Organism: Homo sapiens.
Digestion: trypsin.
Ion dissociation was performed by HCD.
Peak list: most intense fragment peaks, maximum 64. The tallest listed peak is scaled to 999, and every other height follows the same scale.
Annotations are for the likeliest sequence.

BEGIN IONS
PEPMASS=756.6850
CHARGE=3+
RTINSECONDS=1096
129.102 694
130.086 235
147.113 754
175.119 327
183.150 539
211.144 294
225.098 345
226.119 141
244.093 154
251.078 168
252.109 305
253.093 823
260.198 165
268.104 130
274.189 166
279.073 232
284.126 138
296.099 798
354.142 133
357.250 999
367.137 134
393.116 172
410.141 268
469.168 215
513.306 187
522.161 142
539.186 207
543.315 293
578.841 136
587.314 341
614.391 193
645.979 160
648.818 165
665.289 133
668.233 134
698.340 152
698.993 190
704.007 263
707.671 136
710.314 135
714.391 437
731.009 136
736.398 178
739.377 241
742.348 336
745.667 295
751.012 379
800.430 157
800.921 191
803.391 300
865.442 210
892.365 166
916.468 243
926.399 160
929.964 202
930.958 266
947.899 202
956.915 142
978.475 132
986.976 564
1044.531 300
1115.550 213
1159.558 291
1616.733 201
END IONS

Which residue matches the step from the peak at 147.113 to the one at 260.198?
A gap of 113.085 fits leucine or isoleucine (L/I), residue mass 113.084.

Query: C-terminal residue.
Lysine [K].

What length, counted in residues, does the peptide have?
19 amino acid residues.

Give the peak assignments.
147.113 is y1+, 260.198 is y2+, 357.250 is y3+, 614.391 is y5+, 578.841 is y10++, 736.398 is y13++, 800.921 is y14++, 865.442 is y15++, 929.964 is y16++, 986.976 is y17++, 704.007 is y18+++, 296.099 is b2+, 410.141 is b3+, 539.186 is b4+, 668.233 is b5+, 892.365 is b15++, 129.102 is y1-H2O+, 130.086 is y1-NH3+, 978.475 is y17-NH3++, 393.116 is b3-NH3+, 522.161 is b4-NH3+, 947.899 is b16-NH3++, 268.104 is a2+, 751.012 is p-NH3+++

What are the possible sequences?
(+43.01)-DHNEEEGEETGLRDEKPIK - 99%